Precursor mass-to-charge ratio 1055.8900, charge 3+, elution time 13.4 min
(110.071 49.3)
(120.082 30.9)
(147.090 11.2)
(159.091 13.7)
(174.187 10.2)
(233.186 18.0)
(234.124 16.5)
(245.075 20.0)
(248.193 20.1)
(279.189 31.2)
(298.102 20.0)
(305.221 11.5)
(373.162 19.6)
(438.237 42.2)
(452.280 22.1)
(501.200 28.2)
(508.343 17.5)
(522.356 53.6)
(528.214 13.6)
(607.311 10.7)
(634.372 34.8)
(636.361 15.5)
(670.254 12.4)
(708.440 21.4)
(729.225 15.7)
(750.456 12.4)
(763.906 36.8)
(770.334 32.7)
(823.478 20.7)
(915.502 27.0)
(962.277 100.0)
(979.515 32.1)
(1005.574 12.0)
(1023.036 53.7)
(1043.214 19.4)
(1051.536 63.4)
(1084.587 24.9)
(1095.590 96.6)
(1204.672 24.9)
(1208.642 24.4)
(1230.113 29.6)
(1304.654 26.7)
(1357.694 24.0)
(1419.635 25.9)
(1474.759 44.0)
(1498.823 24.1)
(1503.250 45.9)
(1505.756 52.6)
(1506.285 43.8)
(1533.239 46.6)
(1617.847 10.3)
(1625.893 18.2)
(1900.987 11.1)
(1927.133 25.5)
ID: [TMTpro]-FGQIFRPDNFVFGQSGAGNNWAK[TMTpro], 99%
Calculated mass: 3164.6441 Da
Precursor error: +1.3 ppm
Observed mass: 3164.648 Da
Order taken from the database: G2-I4, F5-D8, N9-F10, F12-G13, A17-N20, A22-K23
Assignments:
(110.071 49.3) n/a
(120.082 30.9) imm. F
(147.090 11.2) n/a
(159.091 13.7) imm. W
(174.187 10.2) n/a
(233.186 18.0) n/a
(234.124 16.5) n/a
(245.075 20.0) n/a
(248.193 20.1) n/a
(279.189 31.2) n/a
(298.102 20.0) n/a
(305.221 11.5) n/a
(373.162 19.6) n/a
(438.237 42.2) n/a
(452.280 22.1) b1
(501.200 28.2) n/a
(508.343 17.5) n/a
(522.356 53.6) y2
(528.214 13.6) n/a
(607.311 10.7) n/a
(634.372 34.8) n/a
(636.361 15.5) n/a
(670.254 12.4) n/a
(708.440 21.4) y3
(729.225 15.7) n/a
(750.456 12.4) b4
(763.906 36.8) b10^2+
(770.334 32.7) n/a
(823.478 20.7) n/a
(915.502 27.0) b13^2+
(962.277 100.0) n/a
(979.515 32.1) b14^2+
(1005.574 12.0) n/a
(1023.036 53.7) b15^2+
(1043.214 19.4) n/a
(1051.536 63.4) b16^2+
(1084.587 24.9) n/a
(1095.590 96.6) n/a
(1204.672 24.9) n/a
(1208.642 24.4) y9
(1230.113 29.6) n/a
(1304.654 26.7) n/a
(1357.694 24.0) y22^2+
(1419.635 25.9) n/a
(1474.759 44.0) n/a
(1498.823 24.1) n/a
(1503.250 45.9) n/a
(1505.756 52.6) n/a
(1506.285 43.8) n/a
(1533.239 46.6) n/a
(1617.847 10.3) n/a
(1625.893 18.2) b11
(1900.987 11.1) y15
(1927.133 25.5) n/a

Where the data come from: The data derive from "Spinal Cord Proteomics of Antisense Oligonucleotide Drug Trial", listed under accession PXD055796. The sample was sourced from Homo sapiens. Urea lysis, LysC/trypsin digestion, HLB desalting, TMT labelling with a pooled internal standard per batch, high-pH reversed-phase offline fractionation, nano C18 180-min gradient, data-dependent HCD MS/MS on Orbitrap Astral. Conditions of this sample: run type: fraction series; material: spinal cord tissue; extract: high-pH reversed-phase peptide fraction; fraction: 49. Peptides were produced with trypsin as the protease. Mass spectrometer: Orbitrap Astral. Fragmentation method: HCD.